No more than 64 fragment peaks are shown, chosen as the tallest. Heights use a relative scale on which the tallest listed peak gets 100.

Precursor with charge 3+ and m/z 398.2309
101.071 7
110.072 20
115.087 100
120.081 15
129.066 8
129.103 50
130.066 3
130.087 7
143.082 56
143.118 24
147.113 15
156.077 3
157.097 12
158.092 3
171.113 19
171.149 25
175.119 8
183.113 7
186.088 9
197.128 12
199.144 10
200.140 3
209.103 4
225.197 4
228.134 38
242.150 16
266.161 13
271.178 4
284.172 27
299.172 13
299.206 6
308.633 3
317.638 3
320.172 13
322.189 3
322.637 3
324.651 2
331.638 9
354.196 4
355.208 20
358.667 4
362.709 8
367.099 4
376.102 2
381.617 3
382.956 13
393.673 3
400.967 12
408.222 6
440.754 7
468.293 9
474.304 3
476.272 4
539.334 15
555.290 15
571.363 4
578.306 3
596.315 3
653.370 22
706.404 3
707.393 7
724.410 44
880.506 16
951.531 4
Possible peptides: {"[Carbamyl]-VVAGVANALAHK": "high"}
Mods: carbamylation on the N-terminus
Chemical formula: C52H89N17O15
Calculated mass: 1191.6724 Da
Precursor error: -1.3 ppm
Explained intensity: 73%
Bonds covered: 10 of 11
Observed mass: 1191.671 Da
Order not fixed by the main ion series: G4-V5
Explained peaks:
101.07 → internal-AG-CO
110.07 → immonium H
115.09 → a1
129.07 → internal-AG
129.10 → y1-H2O
130.09 → y1-NH3
143.08 → b1
143.12 → internal-VA-CO
147.11 → y1
157.10 → internal-GV
158.09 → internal-AN-CO
171.11 → internal-VA
186.09 → internal-AN
209.10 → internal-AH
228.13 → internal-VAG
242.15 → b2
266.16 → y2-H2O
284.17 → y2
299.17 → internal-NAL
322.19 → internal-LAH
354.20 → y7-NH3++
355.21 → y3
362.71 → y7++
440.75 → y9++
468.29 → y4
476.27 → y10++
539.33 → y5
653.37 → y6
724.41 → y7
880.51 → y9
951.53 → y10

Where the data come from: The origin of the sample is Homo sapiens. Conditions of this sample: material: liver tissue; method: LC-MS/MS, Q Exactive HF. Protein digestion was performed with trypsin. The spectra were recorded with HCD fragmentation.